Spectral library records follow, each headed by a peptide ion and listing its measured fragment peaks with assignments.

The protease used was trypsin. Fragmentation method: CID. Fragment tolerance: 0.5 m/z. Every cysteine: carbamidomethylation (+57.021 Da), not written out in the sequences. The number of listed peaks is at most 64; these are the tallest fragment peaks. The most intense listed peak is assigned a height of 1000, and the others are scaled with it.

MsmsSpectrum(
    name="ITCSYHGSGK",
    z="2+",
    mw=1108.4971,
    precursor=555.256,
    peaks=[(187.14, 99, "a2 or y2-NH3"), (204.11, 49, "y2"), (215.13, 96, "b2"), (262.15, 74), (291.28, 89, "y3"), (330.24, 70, "y4-H2O"), (331.23, 32), (348.25, 467, "y4"), (349.23, 99), (353.30, 32), (357.24, 212, "b3-H2O"), (358.27, 36, "b3-H2O isotope"), (371.39, 37), (375.26, 38, "b3"), (385.33, 45), (393.05, 43), (394.24, 40), (421.51, 80), (424.61, 85), (430.52, 158), (431.29, 73), (463.82, 55), (467.30, 182, "y5-H2O"), (468.26, 64), (472.08, 112), (473.05, 34), (476.08, 33), (476.94, 76), (480.69, 50), (481.32, 41), (485.23, 62, "y5"), (589.23, 33), (605.39, 35), (607.39, 37), (613.24, 53), (630.35, 46, "y6-H2O"), (648.34, 424, "y6"), (649.30, 167, "y6 isotope"), (700.35, 32), (717.32, 140, "y7-H2O"), (718.42, 37), (734.55, 90), (735.39, 938, "y7"), (736.38, 300, "y7 isotope"), (741.59, 33), (742.51, 36), (744.38, 40, "b6-H2O"), (749.25, 40), (750.30, 35), (762.34, 198, "b6"), (763.41, 67, "b6 isotope"), (819.42, 49, "b7"), (855.55, 47), (877.33, 101, "y8-H2O"), (878.42, 109, "y8-NH3 or a8"), (879.34, 40), (895.41, 1000, "y8"), (896.41, 350, "y8 isotope"), (907.43, 33), (963.41, 35, "b9"), (981.49, 43), (996.42, 239, "y9"), (997.41, 108, "y9 isotope"), (1006.44, 74)]
)
Assignment confidence: firm, 99%

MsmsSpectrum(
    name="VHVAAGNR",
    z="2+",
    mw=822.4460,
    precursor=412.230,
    peaks=[(129.10, 21), (143.13, 11), (147.09, 12), (164.15, 24), (166.10, 45), (175.11, 13), (185.19, 13), (209.18, 81, "a2"), (213.26, 10), (220.15, 123, "b2-NH3"), (221.19, 21), (223.07, 27), (224.00, 21), (237.18, 575, "b2"), (238.20, 56), (242.29, 10), (288.26, 13), (290.25, 50), (318.13, 83, "b3-H2O"), (318.93, 89), (327.82, 70), (329.19, 11), (332.31, 10), (333.10, 17), (334.11, 30), (335.04, 45), (336.30, 379, "b3"), (337.34, 59), (417.31, 88, "y4"), (418.29, 18, "y4 isotope"), (437.22, 39), (450.33, 12), (471.35, 13), (477.73, 15), (478.36, 49, "b5"), (479.36, 10, "b5 isotope"), (488.33, 683, "y5"), (489.31, 134, "y5 isotope"), (499.44, 11), (508.17, 17), (517.35, 23, "b6-H2O"), (550.25, 47), (587.38, 1000, "y6"), (588.37, 255, "y6 isotope"), (594.44, 12), (612.45, 60), (654.44, 18), (678.46, 24), (696.53, 19)]
)
Assignment confidence: firm, 99%

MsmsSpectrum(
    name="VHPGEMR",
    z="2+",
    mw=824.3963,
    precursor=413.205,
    peaks=[(164.13, 14), (166.08, 37), (209.15, 32, "a2"), (220.12, 108, "b2-NH3"), (221.13, 12), (237.19, 397, "b2"), (238.16, 35), (492.35, 16), (520.27, 26, "b5"), (589.34, 1000, "y5"), (590.31, 230, "y5 isotope"), (591.10, 15)]
)
Assignment confidence: firm, 99%

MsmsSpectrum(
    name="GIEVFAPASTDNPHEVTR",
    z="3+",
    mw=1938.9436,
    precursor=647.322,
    peaks=[(232.20, 61), (294.28, 31), (300.20, 41, "b3"), (326.18, 14), (353.56, 13), (354.25, 57), (358.31, 21), (365.39, 33), (371.22, 15), (375.35, 14), (399.28, 47, "b4"), (429.18, 53), (441.99, 30), (472.26, 21), (473.31, 13), (484.25, 17), (485.33, 28), (486.28, 62, "y4-H2O"), (500.28, 24), (501.35, 23), (503.29, 14), (504.30, 35, "y4"), (515.20, 18), (516.20, 13), (518.30, 38, "a5"), (519.38, 16), (562.49, 14), (567.62, 19), (568.43, 16), (569.31, 13), (572.28, 13), (653.69, 31), (656.42, 16), (662.34, 531, "y12++"), (662.96, 238), (689.04, 12), (690.29, 20), (691.27, 13), (698.01, 447, "y13++"), (699.02, 17), (718.01, 19), (738.68, 37), (739.36, 55), (740.10, 17), (747.49, 12), (748.68, 13), (762.91, 15), (763.61, 16), (770.11, 22), (771.54, 1000, "y14++"), (772.43, 32), (785.45, 14), (796.46, 30), (821.12, 278, "y15++"), (831.72, 36), (832.54, 18), (835.58, 30), (852.55, 22, "y7"), (853.61, 16), (871.15, 86), (872.35, 33), (873.46, 13), (876.49, 23, "y16-H2O++"), (885.66, 178, "y16++")]
)
Assignment confidence: firm, 99%

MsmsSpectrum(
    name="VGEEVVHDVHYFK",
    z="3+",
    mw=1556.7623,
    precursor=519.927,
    peaks=[(157.16, 29, "b2"), (185.15, 39), (219.10, 145), (242.21, 33), (247.17, 71), (260.28, 76), (284.26, 39), (311.29, 36), (347.38, 35), (361.36, 31), (370.36, 57), (371.37, 39), (375.26, 130), (379.35, 41), (387.64, 43), (388.37, 153), (427.10, 150), (427.92, 30), (429.98, 56), (432.33, 28), (442.89, 33), (443.95, 65), (542.28, 76), (572.48, 68, "y9++"), (589.49, 37), (605.28, 34), (606.38, 104), (607.30, 63), (613.38, 37, "b6"), (619.27, 60), (623.48, 31), (627.73, 39), (628.45, 29), (630.56, 33), (637.03, 129, "y10++"), (651.37, 59), (656.66, 35), (664.45, 476), (665.49, 118), (670.40, 97), (671.37, 42), (692.50, 83, "y11-H2O++"), (694.61, 33), (700.54, 78), (701.59, 328, "y11++"), (715.56, 33), (721.04, 89, "y12-H2O++"), (730.12, 1000, "y12++"), (733.29, 31), (739.32, 55), (752.46, 32), (753.39, 107), (754.37, 159), (755.41, 46), (775.49, 80), (779.41, 32), (792.48, 489), (793.53, 114), (852.42, 82), (853.45, 205), (854.44, 64), (891.52, 33), (892.49, 70), (901.54, 99)]
)
Assignment confidence: good, 90%

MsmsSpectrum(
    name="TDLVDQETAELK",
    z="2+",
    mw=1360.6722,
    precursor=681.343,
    peaks=[(213.18, 13), (217.09, 30, "b2"), (260.28, 47, "y2"), (284.34, 12), (302.34, 21, "a3"), (328.34, 19), (329.63, 17), (330.30, 171, "b3"), (331.26, 18), (371.33, 25, "y3-H2O"), (383.35, 42), (384.41, 11), (389.32, 45, "y3"), (401.33, 67, "a4"), (411.32, 26, "b4-H2O"), (428.56, 12), (429.33, 92, "b4"), (430.33, 18, "b4 isotope"), (460.34, 79, "y4"), (461.43, 10, "y4 isotope"), (526.30, 29, "b5-H2O"), (543.52, 20, "y5-H2O"), (544.34, 55), (555.40, 14), (690.45, 108, "y6"), (691.40, 25, "y6 isotope"), (783.42, 14), (784.37, 13), (800.54, 19), (801.50, 65), (802.51, 23), (818.50, 170, "y7"), (819.55, 53, "y7 isotope"), (884.60, 22, "b8-H2O"), (885.59, 13, "b8-H2O isotope"), (886.52, 21), (898.54, 11), (902.44, 24, "b8"), (903.62, 11, "b8 isotope"), (915.49, 44, "y8-H2O"), (916.51, 43), (917.46, 11), (933.50, 1000, "y8"), (934.51, 302, "y8 isotope"), (935.23, 16), (955.43, 24, "b9-H2O"), (956.46, 15), (973.54, 28, "b9"), (988.56, 15), (1014.56, 13), (1015.54, 13), (1032.56, 280, "y9"), (1033.57, 104, "y9 isotope"), (1084.44, 16), (1085.51, 12), (1102.49, 49, "b10"), (1103.57, 18, "b10 isotope"), (1145.65, 89, "y10"), (1146.65, 31, "y10 isotope"), (1197.61, 16), (1215.55, 58, "b11"), (1216.62, 35, "b11 isotope")]
)
Assignment confidence: firm, 99%